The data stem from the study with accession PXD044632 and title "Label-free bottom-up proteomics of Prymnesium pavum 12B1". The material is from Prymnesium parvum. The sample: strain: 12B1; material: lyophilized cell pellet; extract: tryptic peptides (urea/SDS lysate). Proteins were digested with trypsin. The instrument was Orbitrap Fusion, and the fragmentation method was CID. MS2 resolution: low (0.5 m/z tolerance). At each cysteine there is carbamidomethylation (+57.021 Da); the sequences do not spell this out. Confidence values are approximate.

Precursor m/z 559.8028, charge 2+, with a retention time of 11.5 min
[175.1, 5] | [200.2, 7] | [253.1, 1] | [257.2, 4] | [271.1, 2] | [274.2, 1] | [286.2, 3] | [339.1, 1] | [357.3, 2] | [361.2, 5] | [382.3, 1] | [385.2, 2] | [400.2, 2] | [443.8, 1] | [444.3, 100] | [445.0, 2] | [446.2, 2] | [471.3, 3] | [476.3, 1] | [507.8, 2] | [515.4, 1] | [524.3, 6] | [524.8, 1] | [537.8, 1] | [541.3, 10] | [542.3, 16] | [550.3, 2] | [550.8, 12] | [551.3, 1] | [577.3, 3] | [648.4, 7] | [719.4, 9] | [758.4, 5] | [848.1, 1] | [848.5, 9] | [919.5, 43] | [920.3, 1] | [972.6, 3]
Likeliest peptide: AKAEAATDTIK 0.99
Molecular formula: C47H83N13O18; Monoisotopic mass: 1117.5979 Da; Error: -6.1 ppm; Cleavages seen: 8 of 10; Taxon: Prymnesium parvum; Neutral mass: 1117.591 Da; Order taken from the database: A1-K2, T9-I10
Peak labels:
| m/z | ion |
|---|---|
| 200.2 | b2 |
| 271.1 | b3 |
| 361.2 | y3 |
| 400.2 | b4 |
| 471.3 | b5 |
| 476.3 | y4 |
| 542.3 | b6 |
| 550.8 | prec-H2O^2 |
| 577.3 | y5 |
| 648.4 | y6 |
| 719.4 | y7 |
| 758.4 | b8 |
| 848.5 | y8 |
| 919.5 | y9 |
| 972.6 | b10 |